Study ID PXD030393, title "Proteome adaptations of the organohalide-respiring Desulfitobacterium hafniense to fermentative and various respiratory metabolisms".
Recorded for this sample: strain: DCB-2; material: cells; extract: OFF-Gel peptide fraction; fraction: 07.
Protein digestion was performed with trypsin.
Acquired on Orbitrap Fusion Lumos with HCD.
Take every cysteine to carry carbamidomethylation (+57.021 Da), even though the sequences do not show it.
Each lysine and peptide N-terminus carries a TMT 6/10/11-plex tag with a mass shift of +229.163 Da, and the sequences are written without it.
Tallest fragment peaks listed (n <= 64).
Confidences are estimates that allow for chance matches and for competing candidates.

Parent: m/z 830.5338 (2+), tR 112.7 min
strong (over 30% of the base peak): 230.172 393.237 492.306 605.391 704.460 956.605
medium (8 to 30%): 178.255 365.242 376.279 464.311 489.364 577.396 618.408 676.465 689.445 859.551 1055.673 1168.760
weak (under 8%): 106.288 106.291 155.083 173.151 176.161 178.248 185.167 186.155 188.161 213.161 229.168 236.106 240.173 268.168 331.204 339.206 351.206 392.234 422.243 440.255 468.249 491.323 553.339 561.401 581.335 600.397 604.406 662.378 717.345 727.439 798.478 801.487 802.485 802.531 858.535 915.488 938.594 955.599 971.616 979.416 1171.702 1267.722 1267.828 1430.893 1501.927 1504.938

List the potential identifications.
YVLVPGIAELK [0.99]

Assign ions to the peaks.
  155.083 internal PG
  185.167 internal VL-CO
  213.161 internal VL
  230.172 whole tag
  268.168 internal PGI
  339.206 internal PGIA
  365.242 a_1
  376.279 y_1
  393.237 b_1
  464.311 a_2
  468.249 internal PGIAE
  489.364 y_2
  492.306 b_2
  577.396 a_3
  581.335 internal PGIAEL
  600.397 y_3-H2O
  605.391 b_3
  618.408 y_3
  676.465 a_4
  689.445 y_4
  704.460 b_4
  802.531 y_5
  858.535 b_6
  859.551 y_6
  938.594 y_7-H2O
  956.605 y_7
  971.616 b_7
  1055.673 y_8
  1168.760 y_9
  1171.702 b_9
  1267.828 y_10

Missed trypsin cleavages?
There are none.

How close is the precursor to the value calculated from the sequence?
Theory gives m/z 830.5261; the error is then +9.3 ppm.

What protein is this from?
REase associating with pPIWI RE domain-containing protein (Dhaf_0645, B8FVS4), residues 234 to 244.

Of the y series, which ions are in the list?
y1, y2, y3, y4, y5, y6, y7, y8, y9 and y10.